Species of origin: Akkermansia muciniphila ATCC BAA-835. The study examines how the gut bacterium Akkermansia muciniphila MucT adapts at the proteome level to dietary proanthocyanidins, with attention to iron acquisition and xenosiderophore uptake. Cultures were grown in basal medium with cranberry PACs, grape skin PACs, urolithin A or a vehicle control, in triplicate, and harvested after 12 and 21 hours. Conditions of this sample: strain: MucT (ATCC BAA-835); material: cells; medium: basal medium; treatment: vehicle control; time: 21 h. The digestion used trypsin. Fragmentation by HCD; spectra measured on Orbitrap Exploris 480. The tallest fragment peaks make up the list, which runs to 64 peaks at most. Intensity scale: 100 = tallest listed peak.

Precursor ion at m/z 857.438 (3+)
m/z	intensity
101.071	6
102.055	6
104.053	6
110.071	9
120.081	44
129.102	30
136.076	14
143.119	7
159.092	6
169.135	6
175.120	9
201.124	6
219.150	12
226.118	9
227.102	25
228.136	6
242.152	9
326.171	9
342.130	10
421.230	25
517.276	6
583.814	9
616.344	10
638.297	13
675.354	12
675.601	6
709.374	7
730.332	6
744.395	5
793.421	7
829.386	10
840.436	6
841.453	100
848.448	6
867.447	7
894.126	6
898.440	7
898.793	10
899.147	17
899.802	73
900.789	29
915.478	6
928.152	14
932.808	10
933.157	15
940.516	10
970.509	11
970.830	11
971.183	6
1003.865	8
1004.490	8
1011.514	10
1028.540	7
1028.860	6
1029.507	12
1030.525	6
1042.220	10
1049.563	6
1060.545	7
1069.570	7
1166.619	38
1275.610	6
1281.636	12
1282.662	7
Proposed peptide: MADNGIQVSLFIDPEVPQVEAAAR (99%)
Molecular formula: C112H180N30O37S; Monoisotopic mass: 2569.2846 Da; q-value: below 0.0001; From protein: Pyridoxine 5'-phosphate synthase (pdxJ, B2URE7); Position in protein: 127-150; Species: Akkermansia muciniphila; Order not fixed by the main ion series: M1-Q7, S9-L10, F11-I12, E20-A23
Ion assignments: 101.071 (Q immonium), 102.055 (E immonium), 104.053 (M immonium), 120.081 (F immonium), 175.120 (y(1)), 326.171 (IDP internal), 342.130 (DPE internal), 421.230 (y(8) 2+), 517.276 (y(5)), 583.814 (y(11) 2+), 616.344 (y(6)), 730.332 (b(7)), 744.395 (y(7)), 829.386 (b(8)), 841.453 (y(8)), 940.516 (y(9)), 1029.507 (b(10)), 1069.570 (y(10)), 1166.619 (y(11)), 1281.636 (y(12))